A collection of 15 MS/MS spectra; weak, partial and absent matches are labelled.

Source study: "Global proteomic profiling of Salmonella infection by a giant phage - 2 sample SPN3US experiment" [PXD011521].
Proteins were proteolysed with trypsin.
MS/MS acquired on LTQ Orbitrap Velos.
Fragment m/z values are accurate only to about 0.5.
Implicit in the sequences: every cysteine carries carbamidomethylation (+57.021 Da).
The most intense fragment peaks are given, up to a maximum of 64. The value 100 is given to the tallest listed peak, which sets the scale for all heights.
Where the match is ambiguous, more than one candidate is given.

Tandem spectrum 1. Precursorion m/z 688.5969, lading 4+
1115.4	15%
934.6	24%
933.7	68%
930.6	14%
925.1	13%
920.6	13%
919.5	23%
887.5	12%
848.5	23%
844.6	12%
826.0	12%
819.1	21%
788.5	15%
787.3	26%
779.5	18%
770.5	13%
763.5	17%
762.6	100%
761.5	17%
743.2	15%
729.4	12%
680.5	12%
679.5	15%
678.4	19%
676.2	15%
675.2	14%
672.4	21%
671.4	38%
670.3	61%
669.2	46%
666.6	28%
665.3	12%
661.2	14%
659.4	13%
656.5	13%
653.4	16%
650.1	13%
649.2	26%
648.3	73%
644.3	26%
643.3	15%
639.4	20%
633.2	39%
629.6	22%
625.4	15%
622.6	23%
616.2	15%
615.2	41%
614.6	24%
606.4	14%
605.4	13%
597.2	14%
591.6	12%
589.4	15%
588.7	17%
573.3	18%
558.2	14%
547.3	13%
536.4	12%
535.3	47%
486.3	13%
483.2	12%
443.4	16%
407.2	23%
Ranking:
1) EASTDEPGVNDLFTVGTVASILQM[Oxidation]LK (0.90)
Mods: oxidation on M24; Error: -3.6 ppm; Matched intensity: 41%
Fragment ions:
* 407.2 = y3
* 535.3 = y4
* 648.3 = y5
* 761.5 = y6
* 848.5 = y7
* 919.5 = y8
* 762.6 = y14^2+
* 819.1 = y15^2+
* 933.7 = y17^2+
* 633.2 = b6
* 787.3 = b8
* 1115.4 = b11
* 615.2 = b6-H2O
* 536.4 = y4 isotope
* 616.2 = b6-H2O isotope
* 649.2 = y5 isotope
* 920.6 = y8 isotope

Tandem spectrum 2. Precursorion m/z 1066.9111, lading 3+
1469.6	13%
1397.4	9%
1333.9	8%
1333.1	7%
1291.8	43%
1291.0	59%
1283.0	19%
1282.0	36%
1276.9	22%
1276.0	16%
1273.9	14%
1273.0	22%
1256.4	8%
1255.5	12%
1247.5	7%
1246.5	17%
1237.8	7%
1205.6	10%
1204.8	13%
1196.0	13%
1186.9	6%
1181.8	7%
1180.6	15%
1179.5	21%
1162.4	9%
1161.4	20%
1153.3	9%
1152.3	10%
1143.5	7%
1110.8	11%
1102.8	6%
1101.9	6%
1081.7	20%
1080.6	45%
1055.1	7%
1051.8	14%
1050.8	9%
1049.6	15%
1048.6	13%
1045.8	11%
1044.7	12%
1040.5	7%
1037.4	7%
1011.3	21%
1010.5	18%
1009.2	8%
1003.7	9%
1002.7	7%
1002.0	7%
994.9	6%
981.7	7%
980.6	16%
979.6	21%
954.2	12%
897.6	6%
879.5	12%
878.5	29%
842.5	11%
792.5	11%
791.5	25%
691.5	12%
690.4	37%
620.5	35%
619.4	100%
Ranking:
1) LDGVNVLLRPVSAESLENLVTTSTAPFISR (0.90)
Mods: none; Error: -5.7 ppm; Matched intensity: 54%
Fragment ions:
* 619.4 = y5
* 690.4 = y6
* 791.5 = y7
* 878.5 = y8
* 979.6 = y9
* 1080.6 = y10
* 954.2 = b18^2+
* 1010.5 = b19^2+
* 1110.8 = b21^2+
* 1161.4 = b22^2+
* 1204.8 = b23^2+
* 1255.5 = b24^2+
* 1291.0 = b25^2+
* 1469.6 = b28^2+
* 1152.3 = b22-H2O^2+
* 1246.5 = b24-H2O^2+
* 1282.0 = b25-H2O^2+
* 620.5 = y5 isotope
* 691.5 = y6 isotope
* 792.5 = y7 isotope
* 879.5 = y8 isotope
* 1081.7 = y10 isotope

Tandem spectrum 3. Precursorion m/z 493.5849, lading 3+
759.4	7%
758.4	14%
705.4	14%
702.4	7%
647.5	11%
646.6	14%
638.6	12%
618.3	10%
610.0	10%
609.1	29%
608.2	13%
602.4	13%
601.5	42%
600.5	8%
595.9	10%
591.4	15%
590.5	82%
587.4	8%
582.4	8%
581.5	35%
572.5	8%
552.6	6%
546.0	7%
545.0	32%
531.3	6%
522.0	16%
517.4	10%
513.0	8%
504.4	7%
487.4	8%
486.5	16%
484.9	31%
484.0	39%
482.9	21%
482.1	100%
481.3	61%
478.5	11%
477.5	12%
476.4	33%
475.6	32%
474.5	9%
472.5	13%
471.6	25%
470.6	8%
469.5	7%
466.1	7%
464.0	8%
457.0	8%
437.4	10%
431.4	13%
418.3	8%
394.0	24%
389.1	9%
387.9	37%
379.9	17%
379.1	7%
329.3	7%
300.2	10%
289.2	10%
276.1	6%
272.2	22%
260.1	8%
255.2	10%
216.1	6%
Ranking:
1) WLHSLHSTVENR (0.99)
Mods: none; Error: -6.6 ppm; Matched intensity: 32%
Fragment ions:
* 289.2 = y2
* 418.3 = y3
* 517.4 = y4
* 618.3 = y5
* 705.4 = y6
* 522.0 = y9^2+
* 590.5 = y10^2+
* 300.2 = b2
* 437.4 = b3
* 387.9 = b6^2+
* 431.4 = b7^2+
* 482.1 = b8^2+
* 531.3 = b9^2+
* 595.9 = b10^2+
* 272.2 = a2 or y2-NH3

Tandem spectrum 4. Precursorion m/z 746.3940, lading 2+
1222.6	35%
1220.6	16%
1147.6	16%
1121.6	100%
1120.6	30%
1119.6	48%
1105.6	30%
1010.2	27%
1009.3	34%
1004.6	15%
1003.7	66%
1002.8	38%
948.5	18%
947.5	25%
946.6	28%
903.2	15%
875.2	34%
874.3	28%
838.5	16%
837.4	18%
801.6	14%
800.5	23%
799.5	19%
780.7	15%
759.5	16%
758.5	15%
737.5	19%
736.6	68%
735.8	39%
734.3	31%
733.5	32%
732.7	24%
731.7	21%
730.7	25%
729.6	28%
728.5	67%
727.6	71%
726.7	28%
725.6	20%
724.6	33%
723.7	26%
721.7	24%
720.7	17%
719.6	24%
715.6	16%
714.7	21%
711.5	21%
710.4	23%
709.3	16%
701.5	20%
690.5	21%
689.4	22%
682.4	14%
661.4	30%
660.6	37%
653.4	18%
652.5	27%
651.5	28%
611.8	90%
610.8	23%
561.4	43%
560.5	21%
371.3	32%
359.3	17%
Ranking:
1) GIVTPEM[Oxidation]EFIAIR (0.90)
Mods: oxidation on M7; Error: -4.6 ppm; Matched intensity: 17%
Fragment ions:
* 359.3 = y3
* 1121.6 = y9
* 561.4 = y9^2+
* 1222.6 = y10
* 611.8 = y10^2+
* 371.3 = b4

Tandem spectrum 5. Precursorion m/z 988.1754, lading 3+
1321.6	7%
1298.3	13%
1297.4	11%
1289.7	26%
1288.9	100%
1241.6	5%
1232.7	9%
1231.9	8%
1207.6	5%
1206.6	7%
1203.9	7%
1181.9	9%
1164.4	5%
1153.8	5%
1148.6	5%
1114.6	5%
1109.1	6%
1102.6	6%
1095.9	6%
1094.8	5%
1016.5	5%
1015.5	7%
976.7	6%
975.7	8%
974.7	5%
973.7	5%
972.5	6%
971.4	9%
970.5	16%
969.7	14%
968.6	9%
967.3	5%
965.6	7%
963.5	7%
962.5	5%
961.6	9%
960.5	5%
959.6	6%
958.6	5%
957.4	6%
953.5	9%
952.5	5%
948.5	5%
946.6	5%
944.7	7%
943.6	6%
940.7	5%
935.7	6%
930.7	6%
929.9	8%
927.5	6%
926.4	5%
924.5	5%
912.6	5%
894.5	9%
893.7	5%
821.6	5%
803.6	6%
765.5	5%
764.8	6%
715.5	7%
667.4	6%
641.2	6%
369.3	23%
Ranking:
1) [Gln->pyro-Glu]-QAFHSSFVQPVFAVLDPVYTYTLPPR (0.90)
Mods: cyclisation to pyroglutamate on the N-terminus; Error: -0.7 ppm; Matched intensity: 37%
Fragment ions:
* 369.3 = y3
* 1206.6 = y10
* 1321.6 = y11
* 974.7 = y17^2+
* 641.2 = b6
* 1015.5 = b9
* 715.5 = b13^2+
* 821.6 = b15^2+
* 1109.1 = b20^2+
* 1297.4 = b23^2+
* 1181.9 = b21-H2O^2+
* 1288.9 = b23-H2O^2+
* 1016.5 = b9 isotope
* 1207.6 = y10 isotope

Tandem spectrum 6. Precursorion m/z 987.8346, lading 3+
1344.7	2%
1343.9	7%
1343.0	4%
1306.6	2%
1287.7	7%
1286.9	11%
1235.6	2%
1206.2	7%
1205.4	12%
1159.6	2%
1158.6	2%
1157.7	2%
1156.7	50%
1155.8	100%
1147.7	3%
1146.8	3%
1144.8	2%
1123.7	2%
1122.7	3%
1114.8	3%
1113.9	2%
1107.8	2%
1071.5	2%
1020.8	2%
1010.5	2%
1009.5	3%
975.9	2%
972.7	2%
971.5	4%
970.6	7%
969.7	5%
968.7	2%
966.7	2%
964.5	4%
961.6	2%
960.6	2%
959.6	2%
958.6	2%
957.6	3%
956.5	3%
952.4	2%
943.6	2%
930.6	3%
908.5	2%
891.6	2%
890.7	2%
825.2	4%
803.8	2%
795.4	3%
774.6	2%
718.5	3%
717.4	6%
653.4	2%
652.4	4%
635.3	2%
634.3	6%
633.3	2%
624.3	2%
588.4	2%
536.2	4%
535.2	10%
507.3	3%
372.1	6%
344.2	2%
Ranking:
1) EM[Oxidation]IYVPGDLFSVNHLTAQNVPNLFAR (0.90)
Mods: oxidation on M2; Error: -1.2 ppm; Matched intensity: 52%
Fragment ions:
* 717.4 = y6
* 930.6 = y8
* 1343.9 = y12
* 964.5 = y17^2+
* 1155.8 = y21^2+
* 1205.4 = y22^2+
* 1286.9 = y23^2+
* 652.4 = b5
* 372.1 = b3-H2O
* 535.2 = b4-H2O
* 634.3 = b5-H2O
* 943.6 = b17-H2O^2+
* 536.2 = b4-H2O isotope
* 635.3 = b5-H2O isotope
* 653.4 = b5 isotope
* 718.5 = y6 isotope
* 1344.7 = y12 isotope

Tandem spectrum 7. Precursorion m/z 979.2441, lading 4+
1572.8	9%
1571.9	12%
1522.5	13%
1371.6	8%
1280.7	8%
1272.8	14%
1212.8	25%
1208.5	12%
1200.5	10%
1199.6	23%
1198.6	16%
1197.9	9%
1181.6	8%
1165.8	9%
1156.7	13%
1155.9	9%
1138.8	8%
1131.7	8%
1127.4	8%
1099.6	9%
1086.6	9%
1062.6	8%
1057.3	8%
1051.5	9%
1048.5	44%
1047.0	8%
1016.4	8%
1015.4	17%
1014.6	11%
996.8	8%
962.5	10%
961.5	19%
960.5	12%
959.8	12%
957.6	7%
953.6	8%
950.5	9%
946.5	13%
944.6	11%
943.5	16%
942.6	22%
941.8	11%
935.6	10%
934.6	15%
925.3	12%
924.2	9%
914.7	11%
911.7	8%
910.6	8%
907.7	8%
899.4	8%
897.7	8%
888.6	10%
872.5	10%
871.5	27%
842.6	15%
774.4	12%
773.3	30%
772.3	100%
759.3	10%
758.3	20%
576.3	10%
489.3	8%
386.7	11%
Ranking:
1) YAENINAGLFDYPVLM[Oxidation]AADILLYQTNLVPVGEDQK (0.60)
2) something unlisted (0.40)
Fragment ions:
* 576.3 = y5
* 772.3 = y7
* 386.7 = y7^2+
* 871.5 = y8
* 1199.6 = y11
* 946.5 = b9
* 1208.5 = b11
* 1371.6 = b12
* 1099.6 = b20^2+
* 1155.9 = b21^2+
* 1212.8 = b22^2+
* 1522.5 = b27^2+
* 1571.9 = b28^2+
* 1181.6 = y11-H2O
* 758.3 = b7-H2O
* 773.3 = y7 isotope
* 872.5 = y8 isotope
* 1200.5 = y11 isotope

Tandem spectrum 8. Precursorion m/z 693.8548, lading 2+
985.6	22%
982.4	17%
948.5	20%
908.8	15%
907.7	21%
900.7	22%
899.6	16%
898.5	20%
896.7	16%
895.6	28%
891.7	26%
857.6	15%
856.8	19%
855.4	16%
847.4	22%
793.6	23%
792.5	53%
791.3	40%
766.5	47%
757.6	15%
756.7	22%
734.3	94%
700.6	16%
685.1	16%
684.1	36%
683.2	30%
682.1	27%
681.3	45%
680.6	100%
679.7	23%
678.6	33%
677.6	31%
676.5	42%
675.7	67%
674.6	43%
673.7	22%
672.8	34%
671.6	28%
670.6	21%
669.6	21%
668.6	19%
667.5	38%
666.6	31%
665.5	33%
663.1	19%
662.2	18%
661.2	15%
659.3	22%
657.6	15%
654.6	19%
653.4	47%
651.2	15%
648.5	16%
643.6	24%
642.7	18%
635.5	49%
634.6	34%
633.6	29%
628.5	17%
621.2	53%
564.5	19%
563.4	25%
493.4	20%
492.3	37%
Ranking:
1) [Gln->pyro-Glu]-QLLTTIIESDDR (0.99)
Mods: cyclisation to pyroglutamate on the N-terminus; Error: -6.3 ppm; Matched intensity: 21%
Fragment ions:
* 492.3 = y4
* 621.2 = y5
* 734.3 = y6
* 847.4 = y7
* 948.5 = y8
* 653.4 = b6
* 766.5 = b7
* 895.6 = b8
* 654.6 = b6 isotope
* 896.7 = b8 isotope

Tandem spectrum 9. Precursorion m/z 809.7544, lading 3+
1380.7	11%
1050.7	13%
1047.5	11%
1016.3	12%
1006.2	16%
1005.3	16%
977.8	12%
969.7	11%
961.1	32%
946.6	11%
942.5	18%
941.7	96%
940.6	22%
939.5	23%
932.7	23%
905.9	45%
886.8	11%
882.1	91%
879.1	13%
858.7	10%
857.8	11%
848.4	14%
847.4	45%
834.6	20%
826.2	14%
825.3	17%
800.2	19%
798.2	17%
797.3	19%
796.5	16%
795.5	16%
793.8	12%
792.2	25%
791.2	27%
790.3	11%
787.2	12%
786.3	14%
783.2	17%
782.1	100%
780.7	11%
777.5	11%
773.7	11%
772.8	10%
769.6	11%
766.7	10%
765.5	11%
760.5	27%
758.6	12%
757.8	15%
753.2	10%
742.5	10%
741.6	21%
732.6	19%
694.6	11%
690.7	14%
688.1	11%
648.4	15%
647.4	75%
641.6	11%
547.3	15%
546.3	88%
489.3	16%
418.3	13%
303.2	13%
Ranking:
1) ITLPQQDPSLMGVTVSITGADQR (0.99)
Mods: none; Error: -2.5 ppm; Matched intensity: 58%
Fragment ions:
* 303.2 = y2
* 418.3 = y3
* 489.3 = y4
* 546.3 = y5
* 647.4 = y6
* 760.5 = y7
* 847.4 = y8
* 946.6 = y9
* 1047.5 = y10
* 1050.7 = y20^2+
* 641.6 = b12^2+
* 1380.7 = b13
* 741.6 = b14^2+
* 791.2 = b15^2+
* 834.6 = b16^2+
* 941.7 = b18^2+
* 732.6 = b14-H2O^2+
* 782.1 = b15-H2O^2+
* 882.1 = b17-H2O^2+
* 932.7 = b18-H2O^2+
* 961.1 = b19-H2O^2+
* 547.3 = y5 isotope
* 648.4 = y6 isotope
* 848.4 = y8 isotope

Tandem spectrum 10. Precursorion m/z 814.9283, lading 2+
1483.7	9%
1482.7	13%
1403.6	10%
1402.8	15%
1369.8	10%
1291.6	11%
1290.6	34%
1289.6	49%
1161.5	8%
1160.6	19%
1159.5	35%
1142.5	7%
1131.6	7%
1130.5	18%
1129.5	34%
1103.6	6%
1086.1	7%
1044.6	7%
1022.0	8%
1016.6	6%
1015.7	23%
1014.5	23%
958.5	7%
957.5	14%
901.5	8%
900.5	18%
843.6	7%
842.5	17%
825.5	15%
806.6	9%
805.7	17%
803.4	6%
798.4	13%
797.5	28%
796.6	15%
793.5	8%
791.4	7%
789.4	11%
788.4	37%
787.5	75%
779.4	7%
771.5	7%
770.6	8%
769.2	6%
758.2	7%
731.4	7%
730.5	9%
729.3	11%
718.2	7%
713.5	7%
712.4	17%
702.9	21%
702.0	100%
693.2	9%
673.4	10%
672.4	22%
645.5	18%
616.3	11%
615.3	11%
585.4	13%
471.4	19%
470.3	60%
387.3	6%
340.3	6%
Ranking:
1) LLICDNIDSDPILK (0.99)
Mods: only the fixed ones; Error: -4.3 ppm; Matched intensity: 74%
Fragment ions:
* 470.3 = y4
* 585.4 = y5
* 672.4 = y6
* 787.5 = y7
* 900.5 = y8
* 1014.5 = y9
* 1129.5 = y10
* 1289.6 = y11
* 645.5 = y11^2+
* 1402.8 = y12
* 702.0 = y12^2+
* 340.3 = b3
* 615.3 = b5
* 729.3 = b6
* 842.5 = b7
* 957.5 = b8
* 1044.6 = b9
* 1159.5 = b10
* 1369.8 = b12
* 1482.7 = b13
* 712.4 = b6-NH3
* 825.5 = b7-NH3
* 1142.5 = b10-NH3
* 805.7 = precursor-H2O^2+
* 471.4 = y4 isotope
* 673.4 = y6 isotope
* 713.5 = b6-NH3 isotope
* 788.4 = y7 isotope
* 843.6 = b7 isotope
* 901.5 = y8 isotope
* 958.5 = b8 isotope
* 1130.5 = y10 isotope
* 1160.6 = b10 isotope
* 1290.6 = y11 isotope
* 1403.6 = y12 isotope
* 1483.7 = b13 isotope

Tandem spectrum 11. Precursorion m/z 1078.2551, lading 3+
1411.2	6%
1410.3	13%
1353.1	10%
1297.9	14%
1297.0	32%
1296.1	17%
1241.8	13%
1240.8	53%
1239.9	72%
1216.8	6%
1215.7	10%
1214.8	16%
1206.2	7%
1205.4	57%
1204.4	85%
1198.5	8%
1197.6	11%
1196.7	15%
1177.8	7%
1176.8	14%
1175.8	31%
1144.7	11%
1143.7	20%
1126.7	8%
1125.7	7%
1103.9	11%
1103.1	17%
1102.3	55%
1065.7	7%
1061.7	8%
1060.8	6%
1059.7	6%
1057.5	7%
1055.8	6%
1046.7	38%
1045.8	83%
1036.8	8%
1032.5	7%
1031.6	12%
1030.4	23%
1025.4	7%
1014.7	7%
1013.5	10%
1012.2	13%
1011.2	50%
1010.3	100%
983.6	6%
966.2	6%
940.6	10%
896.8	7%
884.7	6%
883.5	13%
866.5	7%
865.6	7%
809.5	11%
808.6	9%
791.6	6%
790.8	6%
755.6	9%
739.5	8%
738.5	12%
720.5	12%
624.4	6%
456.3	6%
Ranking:
1) STLLNLIAGFLAPASGTLLIAGDDHTLTPPSR (0.90)
Mods: none; Error: -2.1 ppm; Matched intensity: 57%
Fragment ions:
* 456.3 = y4
* 1010.3 = y20^2+
* 1045.8 = y21^2+
* 1102.3 = y22^2+
* 1175.8 = y23^2+
* 1204.4 = y24^2+
* 1239.9 = y25^2+
* 1296.1 = y26^2+
* 1353.1 = y27^2+
* 755.6 = b7
* 883.5 = b9
* 1030.4 = b10
* 1143.7 = b11
* 1214.8 = b12
* 1036.8 = y21-H2O^2+
* 624.4 = b6-H2O
* 738.5 = b7-NH3
* 808.6 = b8-H2O
* 809.5 = b8-NH3
* 865.6 = b9-H2O
* 1013.5 = b10-NH3
* 1125.7 = b11-H2O
* 1126.7 = b11-NH3
* 1196.7 = b12-H2O
* 1014.7 = b10-NH3 isotope
* 1144.7 = b11 isotope
* 1197.6 = b12-H2O isotope
* 1215.7 = b12 isotope

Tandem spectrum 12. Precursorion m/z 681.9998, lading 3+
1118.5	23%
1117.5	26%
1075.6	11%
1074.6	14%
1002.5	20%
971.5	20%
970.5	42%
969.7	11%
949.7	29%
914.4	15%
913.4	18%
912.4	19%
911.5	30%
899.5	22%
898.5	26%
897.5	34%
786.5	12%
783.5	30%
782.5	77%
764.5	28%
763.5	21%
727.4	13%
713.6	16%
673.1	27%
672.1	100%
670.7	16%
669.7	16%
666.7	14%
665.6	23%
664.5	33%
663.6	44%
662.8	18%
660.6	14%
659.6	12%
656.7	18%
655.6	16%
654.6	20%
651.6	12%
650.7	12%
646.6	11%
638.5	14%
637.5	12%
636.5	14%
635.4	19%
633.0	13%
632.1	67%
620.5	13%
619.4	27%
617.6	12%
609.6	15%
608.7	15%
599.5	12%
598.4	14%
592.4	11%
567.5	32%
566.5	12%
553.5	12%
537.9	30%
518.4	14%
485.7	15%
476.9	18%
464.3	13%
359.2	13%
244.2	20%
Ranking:
1) TGDVHYILAYEYTELEK (0.99)
Mods: none; Error: -3.0 ppm; Matched intensity: 36%
Fragment ions:
* 518.4 = y4
* 619.4 = y5
* 782.5 = y6
* 911.5 = y7
* 1074.6 = y8
* 537.9 = y8^2+
* 786.5 = b7
* 970.5 = b9
* 567.5 = b10^2+
* 632.1 = b11^2+
* 713.6 = b12^2+
* 949.7 = b16^2+
* 476.9 = b9-H2O^2+
* 620.5 = y5 isotope
* 783.5 = y6 isotope
* 912.4 = y7 isotope
* 971.5 = b9 isotope
* 1075.6 = y8 isotope

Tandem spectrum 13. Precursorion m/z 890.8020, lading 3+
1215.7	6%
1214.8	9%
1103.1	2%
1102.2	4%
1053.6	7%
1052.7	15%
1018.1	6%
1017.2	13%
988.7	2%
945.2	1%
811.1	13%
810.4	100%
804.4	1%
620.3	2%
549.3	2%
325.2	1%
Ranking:
1) EIPQVAGSLEEALNALDLDREFLK (0.90)
Mods: none; Error: -2.6 ppm; Matched intensity: 78%
Fragment ions:
* 1017.2 = y18^2+
* 1052.7 = y19^2+
* 1102.2 = y20^2+
* 1214.8 = y22^2+
* 810.4 = y22^3+
* 549.3 = b5-H2O

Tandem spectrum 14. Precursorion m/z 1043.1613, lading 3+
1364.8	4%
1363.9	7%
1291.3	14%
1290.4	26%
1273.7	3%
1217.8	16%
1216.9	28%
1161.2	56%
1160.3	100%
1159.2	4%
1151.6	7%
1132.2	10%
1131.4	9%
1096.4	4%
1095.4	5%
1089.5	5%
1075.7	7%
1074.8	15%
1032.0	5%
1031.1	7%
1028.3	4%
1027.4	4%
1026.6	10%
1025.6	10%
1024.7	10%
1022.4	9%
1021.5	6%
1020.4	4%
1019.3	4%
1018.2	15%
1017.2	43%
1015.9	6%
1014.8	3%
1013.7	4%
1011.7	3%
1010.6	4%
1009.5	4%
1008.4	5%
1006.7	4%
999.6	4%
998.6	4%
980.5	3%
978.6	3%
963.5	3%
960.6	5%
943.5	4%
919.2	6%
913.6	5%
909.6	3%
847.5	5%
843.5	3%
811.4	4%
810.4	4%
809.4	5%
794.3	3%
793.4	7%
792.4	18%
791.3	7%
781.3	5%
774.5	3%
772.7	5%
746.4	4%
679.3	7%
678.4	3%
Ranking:
1) ADNTM[Oxidation]FIGNDPVTDDTMIAELTALTEGKK (0.99)
Mods: oxidation on M5; Error: -3.7 ppm; Matched intensity: 48%
Fragment ions:
* 746.4 = y7
* 847.5 = y8
* 960.6 = y9
* 1089.5 = y10
* 1017.2 = y19^2+
* 1074.8 = y20^2+
* 1131.4 = y21^2+
* 1160.3 = y22^2+
* 1216.9 = y23^2+
* 1290.4 = y24^2+
* 809.4 = b7
* 980.5 = b9
* 1095.4 = b10
* 791.3 = b7-H2O
* 792.4 = b7-NH3
* 793.4 = b7-NH3 isotope
* 1096.4 = b10 isotope

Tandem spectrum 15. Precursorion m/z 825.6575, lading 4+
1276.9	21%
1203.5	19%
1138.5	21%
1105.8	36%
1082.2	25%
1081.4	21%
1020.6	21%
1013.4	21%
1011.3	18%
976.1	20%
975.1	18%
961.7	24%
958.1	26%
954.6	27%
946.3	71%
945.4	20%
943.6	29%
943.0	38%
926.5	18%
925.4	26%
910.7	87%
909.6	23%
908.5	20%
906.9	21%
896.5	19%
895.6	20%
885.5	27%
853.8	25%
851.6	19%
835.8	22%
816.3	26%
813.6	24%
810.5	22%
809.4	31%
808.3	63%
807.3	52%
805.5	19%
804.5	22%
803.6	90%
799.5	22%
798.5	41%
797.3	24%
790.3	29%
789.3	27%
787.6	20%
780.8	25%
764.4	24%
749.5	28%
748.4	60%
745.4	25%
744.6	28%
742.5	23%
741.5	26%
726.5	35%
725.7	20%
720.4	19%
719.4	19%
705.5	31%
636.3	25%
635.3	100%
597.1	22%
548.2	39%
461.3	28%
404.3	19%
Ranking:
1) TLTIWEAQFGDFANGAQVVIDQFISSGEQK (0.99)
Mods: none; Error: -4.2 ppm; Matched intensity: 38%
Fragment ions:
* 404.3 = y3
* 461.3 = y4
* 548.2 = y5
* 635.3 = y6
* 748.4 = y7
* 895.6 = y8
* 1138.5 = y10
* 853.8 = y16^2+
* 910.7 = y17^2+
* 946.3 = y18^2+
* 1105.8 = y21^2+
* 744.6 = b6
* 943.6 = b8
* 705.5 = b12^2+
* 1203.5 = b22^2+
* 1276.9 = b23^2+
* 726.5 = b6-H2O
* 636.3 = y6 isotope
* 749.5 = y7 isotope